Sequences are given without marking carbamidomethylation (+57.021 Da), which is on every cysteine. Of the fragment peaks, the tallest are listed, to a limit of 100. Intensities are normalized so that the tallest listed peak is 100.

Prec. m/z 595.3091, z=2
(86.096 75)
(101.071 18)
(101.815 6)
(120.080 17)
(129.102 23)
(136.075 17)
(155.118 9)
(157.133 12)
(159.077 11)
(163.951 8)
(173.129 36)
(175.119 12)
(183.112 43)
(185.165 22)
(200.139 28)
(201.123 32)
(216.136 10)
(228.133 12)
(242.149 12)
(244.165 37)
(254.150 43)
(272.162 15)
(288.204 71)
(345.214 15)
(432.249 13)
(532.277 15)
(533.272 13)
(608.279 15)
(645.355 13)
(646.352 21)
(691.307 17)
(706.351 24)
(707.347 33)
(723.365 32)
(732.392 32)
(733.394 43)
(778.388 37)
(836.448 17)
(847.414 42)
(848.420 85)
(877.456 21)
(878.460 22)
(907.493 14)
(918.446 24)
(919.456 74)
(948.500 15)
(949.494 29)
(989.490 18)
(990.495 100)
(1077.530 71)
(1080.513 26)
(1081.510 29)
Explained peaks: 86.096 [imm L/I] | 288.204 [y2] | 183.112 [b2-H2O] | 254.150 [b3-H2O] | 847.414 [y7] | 244.165 [a3] | 173.129 [a2] | 732.392 [y6] | 201.123 [b2] | 918.446 [y8] | 989.490 [y9] | 532.277 [y4] | 272.162 [b3] | 645.355 [y5] | 175.119 [y1]
Call: LSAADSLEDLR
Confidence: secure
Modifications: none
Elemental formula: C49H84N14O20
Theoretical neutral mass: 1188.5986 Da
Matched intensity: 34%
Bonds covered: 8 of 10
Order not fixed by the main ion series: L1-S2, E8-D9

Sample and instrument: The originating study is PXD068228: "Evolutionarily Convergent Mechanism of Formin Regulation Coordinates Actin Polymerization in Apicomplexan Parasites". The sample originates from Toxoplasma gondii ME49. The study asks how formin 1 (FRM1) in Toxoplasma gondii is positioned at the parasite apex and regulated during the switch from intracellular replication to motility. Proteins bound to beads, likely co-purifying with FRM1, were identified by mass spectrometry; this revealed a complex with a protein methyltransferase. Digested with trypsin. MS instrument: Orbitrap Eclipse.